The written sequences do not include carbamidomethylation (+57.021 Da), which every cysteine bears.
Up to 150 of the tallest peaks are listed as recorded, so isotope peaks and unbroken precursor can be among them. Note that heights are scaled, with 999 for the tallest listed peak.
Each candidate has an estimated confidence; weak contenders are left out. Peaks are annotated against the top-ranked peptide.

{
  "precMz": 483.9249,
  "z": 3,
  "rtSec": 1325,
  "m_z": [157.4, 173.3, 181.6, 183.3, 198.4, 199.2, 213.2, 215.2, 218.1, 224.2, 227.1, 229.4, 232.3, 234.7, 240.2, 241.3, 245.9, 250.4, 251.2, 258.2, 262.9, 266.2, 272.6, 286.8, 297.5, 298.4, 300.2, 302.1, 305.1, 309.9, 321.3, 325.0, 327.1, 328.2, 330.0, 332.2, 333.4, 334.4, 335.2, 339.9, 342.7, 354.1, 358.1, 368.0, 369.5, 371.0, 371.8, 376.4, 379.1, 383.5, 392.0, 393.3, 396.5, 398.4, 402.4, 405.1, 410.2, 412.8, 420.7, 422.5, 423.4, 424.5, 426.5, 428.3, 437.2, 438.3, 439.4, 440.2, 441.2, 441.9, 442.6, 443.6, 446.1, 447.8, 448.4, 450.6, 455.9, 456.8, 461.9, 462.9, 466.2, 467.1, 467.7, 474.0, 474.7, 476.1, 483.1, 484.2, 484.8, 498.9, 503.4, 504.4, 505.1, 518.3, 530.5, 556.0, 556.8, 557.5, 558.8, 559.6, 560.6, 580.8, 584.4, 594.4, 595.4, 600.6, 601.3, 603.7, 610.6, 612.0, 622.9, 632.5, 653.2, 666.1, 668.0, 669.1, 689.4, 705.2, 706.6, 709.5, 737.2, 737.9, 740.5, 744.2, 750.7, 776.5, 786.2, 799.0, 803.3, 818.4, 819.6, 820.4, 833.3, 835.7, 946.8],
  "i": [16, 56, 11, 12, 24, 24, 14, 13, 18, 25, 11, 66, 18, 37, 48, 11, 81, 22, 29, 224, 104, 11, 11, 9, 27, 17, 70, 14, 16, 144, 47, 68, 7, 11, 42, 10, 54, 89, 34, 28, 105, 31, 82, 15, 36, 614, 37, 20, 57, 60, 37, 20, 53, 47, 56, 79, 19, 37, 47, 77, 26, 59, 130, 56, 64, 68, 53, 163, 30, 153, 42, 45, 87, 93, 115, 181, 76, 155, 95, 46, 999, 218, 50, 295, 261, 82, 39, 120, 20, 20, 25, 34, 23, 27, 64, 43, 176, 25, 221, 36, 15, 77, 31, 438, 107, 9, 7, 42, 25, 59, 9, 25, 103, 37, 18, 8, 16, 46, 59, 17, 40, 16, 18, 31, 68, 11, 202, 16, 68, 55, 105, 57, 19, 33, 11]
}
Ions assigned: 474.0 [y8(2+)], 558.8 [y10(2+)], 594.4 [y11(2+)], 262.9 [b2], 556.8 [b11(2+)]
Suggested sequence: DM(ox)AGLLKPQAAYR (confidence 0.90)
Modified residues: oxidation on M2
Formula: C63H104N18O19S
Mass error: +5.7 ppm
Intensity explained: 13%
Cleavages seen: 4 of 12
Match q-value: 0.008
Protein match: Pyruvate carboxylase (C8U37_10548, A0A2T5IMW3)
Species: Trichococcus patagoniensis
Order not fixed by the main ion series: D1-M2, G4-L5, L6-A11, Y12-R13

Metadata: The specimen is from Trichococcus patagoniensis. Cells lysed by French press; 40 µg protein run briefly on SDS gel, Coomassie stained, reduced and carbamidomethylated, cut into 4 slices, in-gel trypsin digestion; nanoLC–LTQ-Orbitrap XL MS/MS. Experimental condition: strain: DSM 18806T; material: cells; treatment: growth at 0 °C; extract: French press lysate, in-gel tryptic digest; fraction: gel slice a. Digestion protease: trypsin. Fragmentation technique: CID. Expect fragment mass errors of up to 0.5 m/z.